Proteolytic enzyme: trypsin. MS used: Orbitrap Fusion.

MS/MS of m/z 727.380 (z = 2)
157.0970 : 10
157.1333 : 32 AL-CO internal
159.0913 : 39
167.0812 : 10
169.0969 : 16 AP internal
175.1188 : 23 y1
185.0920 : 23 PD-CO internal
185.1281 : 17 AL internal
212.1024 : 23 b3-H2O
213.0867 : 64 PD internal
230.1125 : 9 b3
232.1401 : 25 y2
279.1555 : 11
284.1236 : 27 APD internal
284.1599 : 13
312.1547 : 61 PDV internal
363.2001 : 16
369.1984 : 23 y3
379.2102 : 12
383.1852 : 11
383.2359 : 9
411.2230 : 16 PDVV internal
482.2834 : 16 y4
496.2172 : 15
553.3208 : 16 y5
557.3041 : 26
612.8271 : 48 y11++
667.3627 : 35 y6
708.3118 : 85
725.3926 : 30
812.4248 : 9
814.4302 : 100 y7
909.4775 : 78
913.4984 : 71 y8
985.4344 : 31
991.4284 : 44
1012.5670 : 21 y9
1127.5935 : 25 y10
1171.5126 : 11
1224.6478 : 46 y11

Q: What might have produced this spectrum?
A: ASAPDVVFNALHGR (0.99)
Likely also present: AAVHFDQTDWVPSPAPGVER [z=3] - b4 379.2102, y5 557.3041, y7 725.3926, y8 812.4248, y9 909.4775, b9 985.4344, b10 1171.5126